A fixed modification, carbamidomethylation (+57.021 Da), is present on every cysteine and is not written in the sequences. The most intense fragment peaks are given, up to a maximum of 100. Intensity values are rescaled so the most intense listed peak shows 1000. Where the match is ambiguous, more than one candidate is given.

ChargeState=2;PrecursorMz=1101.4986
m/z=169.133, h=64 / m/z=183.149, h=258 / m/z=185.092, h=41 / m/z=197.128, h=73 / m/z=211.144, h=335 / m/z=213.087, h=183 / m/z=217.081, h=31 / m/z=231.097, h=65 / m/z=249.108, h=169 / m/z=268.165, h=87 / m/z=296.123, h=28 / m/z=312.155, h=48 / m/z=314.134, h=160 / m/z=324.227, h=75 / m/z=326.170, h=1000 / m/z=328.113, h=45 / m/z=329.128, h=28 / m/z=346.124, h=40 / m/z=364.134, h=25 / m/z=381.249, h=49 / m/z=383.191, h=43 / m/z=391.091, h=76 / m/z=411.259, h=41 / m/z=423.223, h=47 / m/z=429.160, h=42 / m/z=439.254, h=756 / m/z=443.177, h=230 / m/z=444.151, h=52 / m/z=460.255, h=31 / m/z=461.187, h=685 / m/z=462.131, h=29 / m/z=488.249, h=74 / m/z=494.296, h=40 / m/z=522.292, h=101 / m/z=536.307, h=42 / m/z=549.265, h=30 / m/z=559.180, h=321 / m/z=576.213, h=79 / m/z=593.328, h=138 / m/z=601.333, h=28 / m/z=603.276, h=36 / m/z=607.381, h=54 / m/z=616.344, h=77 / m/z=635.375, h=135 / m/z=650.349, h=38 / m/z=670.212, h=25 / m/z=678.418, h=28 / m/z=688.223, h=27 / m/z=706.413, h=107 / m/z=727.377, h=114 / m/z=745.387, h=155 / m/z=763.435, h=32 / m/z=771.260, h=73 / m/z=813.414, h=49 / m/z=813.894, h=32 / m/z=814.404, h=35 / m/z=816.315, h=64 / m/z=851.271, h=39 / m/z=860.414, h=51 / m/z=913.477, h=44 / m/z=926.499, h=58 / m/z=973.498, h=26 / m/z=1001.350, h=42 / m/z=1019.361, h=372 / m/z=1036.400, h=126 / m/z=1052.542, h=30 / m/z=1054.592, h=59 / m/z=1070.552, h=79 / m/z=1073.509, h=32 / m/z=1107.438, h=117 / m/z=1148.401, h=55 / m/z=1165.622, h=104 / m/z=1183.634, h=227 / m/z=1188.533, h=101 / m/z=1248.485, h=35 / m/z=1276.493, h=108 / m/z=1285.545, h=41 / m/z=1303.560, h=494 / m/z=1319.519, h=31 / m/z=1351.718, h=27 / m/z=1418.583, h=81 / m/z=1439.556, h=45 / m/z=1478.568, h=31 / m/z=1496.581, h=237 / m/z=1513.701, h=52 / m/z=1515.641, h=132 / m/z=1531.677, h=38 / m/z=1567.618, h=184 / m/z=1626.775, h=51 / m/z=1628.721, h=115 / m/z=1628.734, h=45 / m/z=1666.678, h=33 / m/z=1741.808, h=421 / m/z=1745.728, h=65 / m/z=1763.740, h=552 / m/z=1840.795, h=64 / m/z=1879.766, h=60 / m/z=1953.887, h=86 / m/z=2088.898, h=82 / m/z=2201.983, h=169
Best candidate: IPLDPVAGYKEPACDDPDTE (99%)
Modifications: only the fixed ones
Share of listed intensity explained: 78%
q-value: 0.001
From protein: Alpha-2-HS-glycoprotein (AHSG, P12763)
Position in protein: 19-38
Precursor neutral mass: 2200.983 Da
Residues the ladder does not order: P12-A13, C14-D15, T19-E20
Explained peaks:
y2	249.108
y3	364.134
y4	461.187
y5	576.213
y7	851.271
y9	1019.361
y10	1148.401
y11	1276.493
y12	1439.556
y13	1496.581
y14	1567.618
y15	1666.678
y16	1763.740
y19	2088.898
b2	211.144
b3	324.227
b4	439.254
b5	536.307
b6	635.375
b7	706.413
b8	763.435
b9	926.499
b10	1054.592
b11	1183.634
b13	1351.718
b15	1626.775
b15++	813.894
b16	1741.808
b18	1953.887
y2-H2O	231.097
y3-H2O	346.124
y4-H2O	443.177
y9-H2O	1001.350
y13-H2O	1478.568
y16-H2O	1745.728
b11-H2O	1165.622
a2	183.149
a4	411.259
a6	607.381
a7	678.418
precursor	2201.983
internal-PV-CO	169.133
internal-DP-CO	185.092
internal-PV	197.128
internal-DP	213.087
internal-DT	217.081
internal-PVA	268.165
internal-PDT-H2O	296.123
internal-DPV	312.155
internal-PDT	314.134
internal-PLD	326.170
internal-DDP	328.113
internal-PAC	329.128
internal-DPVA	383.191
internal-CDD	391.091
internal-PLDP	423.223
internal-DPDT	429.160
internal-PACD	444.151
internal-ACDD	462.131
internal-PVAGY	488.249
internal-PLDPV	522.292
internal-PACDD	559.180
internal-PLDPVA	593.328
internal-PVAGYK	616.344

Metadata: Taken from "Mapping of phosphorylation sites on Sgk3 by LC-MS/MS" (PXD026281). Sampled organism(s): Homo sapiens. Sample conditions: strain: HEK 293T cells (expression host); material: purified recombinant Sgk3 protein; extract: GluC digest. enzyme=Glu-C. These spectra were measured on Q Exactive. Fragments with a clear isotope pattern were recalculated as singly charged ions.